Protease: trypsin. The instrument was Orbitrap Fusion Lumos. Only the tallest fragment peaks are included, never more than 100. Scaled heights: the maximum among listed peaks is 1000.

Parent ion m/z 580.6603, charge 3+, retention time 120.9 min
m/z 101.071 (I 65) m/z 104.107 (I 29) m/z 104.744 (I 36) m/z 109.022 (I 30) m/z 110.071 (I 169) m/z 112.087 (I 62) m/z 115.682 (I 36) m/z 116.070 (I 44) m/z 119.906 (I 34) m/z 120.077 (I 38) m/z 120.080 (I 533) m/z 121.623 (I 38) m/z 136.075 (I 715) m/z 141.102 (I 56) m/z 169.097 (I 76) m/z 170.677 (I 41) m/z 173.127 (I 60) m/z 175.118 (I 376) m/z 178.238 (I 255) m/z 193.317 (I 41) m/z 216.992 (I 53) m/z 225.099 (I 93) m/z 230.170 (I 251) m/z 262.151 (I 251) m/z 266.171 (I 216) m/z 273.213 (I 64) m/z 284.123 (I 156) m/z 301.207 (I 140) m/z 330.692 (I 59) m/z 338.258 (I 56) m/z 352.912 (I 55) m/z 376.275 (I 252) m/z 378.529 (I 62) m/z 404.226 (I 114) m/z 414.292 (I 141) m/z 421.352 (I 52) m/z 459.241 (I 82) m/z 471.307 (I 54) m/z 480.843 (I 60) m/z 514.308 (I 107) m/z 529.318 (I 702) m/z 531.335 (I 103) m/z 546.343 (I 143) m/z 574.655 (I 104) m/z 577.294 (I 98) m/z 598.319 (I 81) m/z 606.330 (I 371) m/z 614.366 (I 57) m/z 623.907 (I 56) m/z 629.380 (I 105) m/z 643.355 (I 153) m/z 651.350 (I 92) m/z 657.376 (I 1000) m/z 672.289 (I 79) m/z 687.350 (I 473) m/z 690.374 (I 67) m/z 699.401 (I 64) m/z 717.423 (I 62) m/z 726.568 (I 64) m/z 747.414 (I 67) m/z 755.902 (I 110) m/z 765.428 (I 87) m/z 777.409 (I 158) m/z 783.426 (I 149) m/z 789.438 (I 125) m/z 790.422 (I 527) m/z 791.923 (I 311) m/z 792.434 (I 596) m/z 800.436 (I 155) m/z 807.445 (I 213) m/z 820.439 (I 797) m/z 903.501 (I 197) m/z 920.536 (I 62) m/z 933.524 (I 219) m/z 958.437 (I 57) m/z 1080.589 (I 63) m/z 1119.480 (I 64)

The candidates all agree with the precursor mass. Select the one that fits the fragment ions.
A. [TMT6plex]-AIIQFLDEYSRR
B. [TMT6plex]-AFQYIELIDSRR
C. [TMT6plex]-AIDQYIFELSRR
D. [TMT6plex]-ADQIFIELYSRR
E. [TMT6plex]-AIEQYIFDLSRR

Candidate C, [TMT6plex]-AIDQYIFELSRR.

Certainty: very strong
Assigned peaks:
  101.071 imm Q
  112.087 imm R-NH3
  120.080 imm F
  136.075 imm Y
  175.118 y1+
  230.170 tag ion
  266.171 y4++
  273.213 a1+
  301.207 b1+
  330.692 y5++
  404.226 y6++
  414.292 b2+
  514.308 y4-NH3+
  529.318 b3+
  531.335 y4+
  574.655 parent-H2O+++
  606.330 y9++
  629.380 a4+
  643.355 y5-NH3+
  657.376 b4+
  783.426 b11++
  789.438 y6-H2O+
  790.422 y6-NH3+
  807.445 y6+
  820.439 b5+
  903.501 y7-NH3+
  920.536 y7+
  933.524 b6+
  1080.589 b7+